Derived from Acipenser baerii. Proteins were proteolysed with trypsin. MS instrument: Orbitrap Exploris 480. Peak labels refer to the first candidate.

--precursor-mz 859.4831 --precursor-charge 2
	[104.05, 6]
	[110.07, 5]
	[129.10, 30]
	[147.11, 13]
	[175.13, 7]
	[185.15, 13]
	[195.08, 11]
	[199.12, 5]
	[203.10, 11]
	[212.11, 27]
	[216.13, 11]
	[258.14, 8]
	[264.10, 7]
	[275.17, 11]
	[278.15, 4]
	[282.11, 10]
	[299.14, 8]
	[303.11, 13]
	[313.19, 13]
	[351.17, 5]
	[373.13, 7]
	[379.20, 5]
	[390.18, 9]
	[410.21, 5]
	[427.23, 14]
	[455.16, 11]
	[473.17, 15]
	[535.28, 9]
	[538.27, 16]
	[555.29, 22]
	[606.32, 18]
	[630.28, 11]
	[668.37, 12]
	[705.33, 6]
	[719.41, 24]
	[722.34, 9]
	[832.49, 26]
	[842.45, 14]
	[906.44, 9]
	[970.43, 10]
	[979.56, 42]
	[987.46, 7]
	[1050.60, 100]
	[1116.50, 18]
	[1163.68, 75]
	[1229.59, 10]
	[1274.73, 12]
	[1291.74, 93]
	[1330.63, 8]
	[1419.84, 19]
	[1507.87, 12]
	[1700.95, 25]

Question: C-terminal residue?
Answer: Arginine (R).

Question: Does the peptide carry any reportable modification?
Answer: No modifications to list.

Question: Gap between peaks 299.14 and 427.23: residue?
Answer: The two peaks differ by 128.09; this matches lysine (K), residue mass 128.09.

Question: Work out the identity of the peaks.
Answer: [(535.28, "y5"), (606.32, "y6 +A"), (719.41, "y7 +L"), (832.49, "y8 +I"), (979.56, "y9 +F"), (1050.60, "y10 +A"), (1163.68, "y11 +I"), (1291.74, "y12 +Q"), (1419.84, "y13 +K"), (212.11, "b2 +NP"), (299.14, "b3 +S"), (427.23, "b4 +K"), (555.29, "b5 +Q"), (668.37, "b6 +I"), (282.11, "b3-NH3"), (410.21, "b4-NH3"), (538.27, "b5-NH3"), (216.13, "internal SK"), (313.19, "internal PSK")]

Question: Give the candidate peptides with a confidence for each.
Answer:
  NPSKQIAFILAATSTR, 0.99

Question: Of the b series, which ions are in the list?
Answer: b2, b3, b4, b5 and b6.

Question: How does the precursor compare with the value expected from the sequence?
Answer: The calculated value is m/z 859.4834, and the resulting error is -0.4 ppm.